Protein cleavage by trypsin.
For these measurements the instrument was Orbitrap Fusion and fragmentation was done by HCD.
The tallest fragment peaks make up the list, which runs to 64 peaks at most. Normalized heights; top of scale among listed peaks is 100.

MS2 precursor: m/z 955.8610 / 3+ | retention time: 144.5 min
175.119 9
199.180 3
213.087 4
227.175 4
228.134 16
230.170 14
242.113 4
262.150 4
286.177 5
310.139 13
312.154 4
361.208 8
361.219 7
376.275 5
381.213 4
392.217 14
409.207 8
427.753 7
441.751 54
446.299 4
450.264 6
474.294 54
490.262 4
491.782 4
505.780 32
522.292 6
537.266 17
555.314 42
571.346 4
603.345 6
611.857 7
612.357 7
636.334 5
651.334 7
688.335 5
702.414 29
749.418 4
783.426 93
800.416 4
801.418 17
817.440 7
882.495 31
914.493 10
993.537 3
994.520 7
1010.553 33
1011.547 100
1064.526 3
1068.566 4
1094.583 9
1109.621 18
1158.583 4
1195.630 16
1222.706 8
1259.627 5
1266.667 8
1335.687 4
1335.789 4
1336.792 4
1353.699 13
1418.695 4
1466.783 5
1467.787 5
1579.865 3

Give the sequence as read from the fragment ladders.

For precursor m/z 955.8610 and charge 3+: neutral mass 2864.561 Da.

The y series is read from the C-terminus and starts from water plus a proton (19.018):
y1 175.119: +156.101 = R
y2 262.150: +87.031 = S
y3 361.219: +99.069 = V
y4 490.262: +129.043 = E
y5 603.345: +113.083 = L/I
y6 702.414: +99.069 = V
y7 817.440: +115.026 = D
y8 914.493: +97.053 = P
y9 1011.547: +97.054 = P
y10 1158.583: +147.036 = M(+15.99)
y11 1259.627: +101.044 = T
What is left from the last y ion to MH+: 1605.94 = a gap (residues unknown)

For the b series, read from the N-terminus and start from a proton (1.007):
b1 361.208: +360.201 = M with the terminal +229.16
b2 474.294: +113.086 = L/I
b3 571.346: +97.052 = P
b5 783.426: +212.080 = a mass that would fit D + P
b6 882.495: +99.069 = V
b7 1010.553: +128.058 = Q
b8 1109.621: +99.068 = V
b9 1222.706: +113.085 = L/I
b10 1335.789: +113.083 = L/I

b 1335.789 plus y 1259.627 differs from the neutral mass plus two protons by 271.16 = a gap (residues unknown)

These singly charged ions give only part of the sequence: (tmt)-MLP{212.080}VQVLL{271.16}TM(ox)PPDVLEVSR. L = Leu or Ile.

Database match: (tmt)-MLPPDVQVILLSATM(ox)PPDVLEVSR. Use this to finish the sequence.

- PD: calculated 212.080, observed 212.080
- LSA: calculated 271.153, observed 271.16
The whole peptide comes to 2864.559 Da, against 2864.561 measured.

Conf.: very high, 99%
Peak labels:
m/z 175.119: y1
m/z 199.180: IL-28 internal
m/z 213.087: PD internal
m/z 227.175: IL internal
m/z 228.134: VQ internal
m/z 230.170: tag ion
m/z 262.150: y2
m/z 310.139: PPD internal
m/z 312.154: PDV internal
m/z 361.208: b1
m/z 361.219: y3
m/z 409.207: PPDV internal
m/z 446.299: a2
m/z 474.294: b2
m/z 490.262: y4
m/z 522.292: PPDVL internal
m/z 537.266: PPDVQ internal
m/z 571.346: b3
m/z 603.345: y5
m/z 636.334: PPDVQV internal
m/z 651.334: PPDVLE internal
m/z 702.414: y6
m/z 783.426: b5
m/z 800.416: y7-17
m/z 817.440: y7
m/z 882.495: b6
m/z 914.493: y8
m/z 994.520: y9-17
m/z 1010.553: b7
m/z 1011.547: y9
m/z 1094.583: y10-64
m/z 1109.621: b8
m/z 1158.583: y10
m/z 1195.630: y11-64
m/z 1222.706: b9
m/z 1259.627: y11
m/z 1266.667: y12-64
m/z 1335.789: b10
m/z 1336.792: b10 13C
m/z 1353.699: y13-64
m/z 1466.783: y14-64
m/z 1467.787: y14-64 13C
m/z 1579.865: y15-64